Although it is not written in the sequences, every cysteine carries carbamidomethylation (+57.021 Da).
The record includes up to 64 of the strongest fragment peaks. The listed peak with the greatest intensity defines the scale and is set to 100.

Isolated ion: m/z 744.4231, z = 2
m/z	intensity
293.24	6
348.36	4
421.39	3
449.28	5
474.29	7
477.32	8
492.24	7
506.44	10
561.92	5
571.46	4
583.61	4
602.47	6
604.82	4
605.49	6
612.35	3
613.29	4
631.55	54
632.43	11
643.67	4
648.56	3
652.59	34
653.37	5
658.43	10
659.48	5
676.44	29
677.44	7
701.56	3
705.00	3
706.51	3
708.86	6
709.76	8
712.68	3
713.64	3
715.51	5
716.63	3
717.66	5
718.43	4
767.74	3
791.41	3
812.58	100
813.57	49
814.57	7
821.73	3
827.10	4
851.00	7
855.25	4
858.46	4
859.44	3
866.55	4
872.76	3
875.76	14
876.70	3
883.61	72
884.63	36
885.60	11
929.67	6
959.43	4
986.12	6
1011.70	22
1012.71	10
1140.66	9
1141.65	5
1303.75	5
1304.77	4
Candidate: AIYEKAPLQLWR
Conf.: high, 99%
Other contenders: none
Modified residues: none | Formula: C71H110N18O17 | Monoisotopic mass: 1486.8296 Da | Mass error: +1.4 ppm | Matched intensity: 65% | Backbone bonds with an ion: 8 of 11 | Protein match: Sperm microtubule inner protein 6 (C9orf24, A0A8V0Y8P9)
Peaks accounted for: 474.29 [y3], 602.47 [y4], 715.51 [y5], 812.58 [y6], 883.61 [y7], 1011.70 [y8], 506.44 [y8(2+)], 1140.66 [y9], 1303.75 [y10], 652.59 [y10(2+)], 348.36 [b3], 477.32 [b4], 605.49 [b5], 676.44 [b6], 866.55 [y7-NH3], 658.43 [b6-H2O], 449.28 [a4], 677.44 [b6 isotope], 716.63 [y5 isotope], 813.57 [y6 isotope], 884.63 [y7 isotope], 1012.71 [y8 isotope], 1141.65 [y9 isotope], 1304.77 [y10 isotope]

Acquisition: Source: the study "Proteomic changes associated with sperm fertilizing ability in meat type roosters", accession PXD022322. The biological material was derived from Gallus gallus. Sample conditions: material: spermatozoa. The protease used was trypsin. Instrument of acquisition: LTQ Orbitrap Velos. Low-resolution MS/MS; allow 0.5 m/z on fragment masses.